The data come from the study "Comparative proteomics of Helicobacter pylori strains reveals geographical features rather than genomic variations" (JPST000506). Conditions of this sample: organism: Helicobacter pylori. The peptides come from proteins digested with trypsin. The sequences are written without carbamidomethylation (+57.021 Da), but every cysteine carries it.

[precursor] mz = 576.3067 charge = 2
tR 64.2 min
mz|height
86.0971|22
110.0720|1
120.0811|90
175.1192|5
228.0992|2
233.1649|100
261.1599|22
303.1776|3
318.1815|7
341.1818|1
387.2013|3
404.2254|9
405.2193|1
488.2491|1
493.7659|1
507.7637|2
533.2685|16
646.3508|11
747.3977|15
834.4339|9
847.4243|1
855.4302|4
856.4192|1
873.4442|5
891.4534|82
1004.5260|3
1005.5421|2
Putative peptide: FLGSTIETQR
Probability: 99%
PTMs: none | Chemical formula: C50H82N14O17 | Share of listed intensity explained: 95% | Backbone bonds with an ion: 8 of 9 | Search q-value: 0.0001 | Protein: Cell division ATP-binding protein FtsE (DD776_00335, A0A496JGQ0) | Taxon: Helicobacter pylori | Order taken from the database: F1-L2
Peak labels:
- L/I immonium, 86.0971
- F immonium, 120.0811
- y1, 175.1192
- a2, 233.1649
- b2, 261.1599
- y2, 303.1776
- b3, 318.1815
- b4-H2O, 387.2013
- y3, 404.2254
- b5-H2O, 488.2491
- y9-H2O++, 493.7659
- y4, 533.2685
- y5, 646.3508
- y6, 747.3977
- y7, 834.4339
- y8-H2O, 873.4442
- y8, 891.4534